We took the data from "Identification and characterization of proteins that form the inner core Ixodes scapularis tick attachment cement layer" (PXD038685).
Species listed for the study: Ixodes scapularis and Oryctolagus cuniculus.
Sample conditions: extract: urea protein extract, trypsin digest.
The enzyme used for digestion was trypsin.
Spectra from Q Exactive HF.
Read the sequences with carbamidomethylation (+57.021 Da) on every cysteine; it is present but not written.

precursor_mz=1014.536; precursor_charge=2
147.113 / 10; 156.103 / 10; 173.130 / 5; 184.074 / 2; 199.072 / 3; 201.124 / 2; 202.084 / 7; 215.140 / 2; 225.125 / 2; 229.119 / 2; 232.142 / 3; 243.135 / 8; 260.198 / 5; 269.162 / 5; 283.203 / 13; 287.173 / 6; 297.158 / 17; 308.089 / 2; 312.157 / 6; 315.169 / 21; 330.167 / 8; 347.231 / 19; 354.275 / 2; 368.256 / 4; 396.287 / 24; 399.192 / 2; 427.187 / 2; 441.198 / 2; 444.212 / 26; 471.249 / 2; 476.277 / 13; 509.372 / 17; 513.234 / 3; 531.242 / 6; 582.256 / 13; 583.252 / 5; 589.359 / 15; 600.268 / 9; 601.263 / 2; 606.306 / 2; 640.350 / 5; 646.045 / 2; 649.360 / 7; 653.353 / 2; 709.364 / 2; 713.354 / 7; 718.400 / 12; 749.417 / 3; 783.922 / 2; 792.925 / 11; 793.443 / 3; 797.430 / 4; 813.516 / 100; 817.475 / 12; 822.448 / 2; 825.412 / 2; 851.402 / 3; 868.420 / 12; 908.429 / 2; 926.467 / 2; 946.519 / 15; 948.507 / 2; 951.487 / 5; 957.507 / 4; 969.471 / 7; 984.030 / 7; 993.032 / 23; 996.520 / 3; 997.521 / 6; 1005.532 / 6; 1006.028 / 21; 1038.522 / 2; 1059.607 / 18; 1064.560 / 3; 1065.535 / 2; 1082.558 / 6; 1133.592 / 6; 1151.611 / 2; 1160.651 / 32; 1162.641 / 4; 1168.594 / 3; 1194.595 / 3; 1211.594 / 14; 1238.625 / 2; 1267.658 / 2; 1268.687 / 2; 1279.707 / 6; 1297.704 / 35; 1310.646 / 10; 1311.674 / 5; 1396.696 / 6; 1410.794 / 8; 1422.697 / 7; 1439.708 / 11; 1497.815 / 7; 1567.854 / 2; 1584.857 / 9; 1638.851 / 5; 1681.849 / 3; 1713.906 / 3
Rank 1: (carb)-ASLESSLHTLEVEIESLK
Probability correct: 80%
Observed mass: 2027.057 Da
Ion assignments:
147.113	y1
260.198	y2
347.231	y3
476.277	y4
589.359	y5
718.400	y6
817.475	y7
946.519	y8
1059.607	y9
1160.651	y10
1297.704	y11
649.360	y11^2
1410.794	y12
1497.815	y13
749.417	y13^2
1584.857	y14
792.925	y14^2
1713.906	y15
957.507	y17^2
202.084	b2
315.169	b3
444.212	b4
531.242	b5
868.420	b8
969.471	b9
1082.558	b10
1211.594	b11
606.306	b11^2
1310.646	b12
1439.708	b13
1681.849	b15
1279.707	y11-18
640.350	y11-18^2
1567.854	y14-17
783.922	y14-18^2
948.507	y17-18^2
184.074	b2-18
297.158	b3-18
513.234	b5-18
600.268	b6-18
713.354	b7-18
1064.560	b10-18
287.173	a3
1005.532	parent-18^2
1006.028	parent-17^2
173.130	SL-28 internal
201.124	SL internal
215.140	TL internal
225.125	LE-18 internal
229.119	EV internal
243.135	LE internal
312.157	SLE-18 internal
330.167	SLE internal
471.249	LEVE internal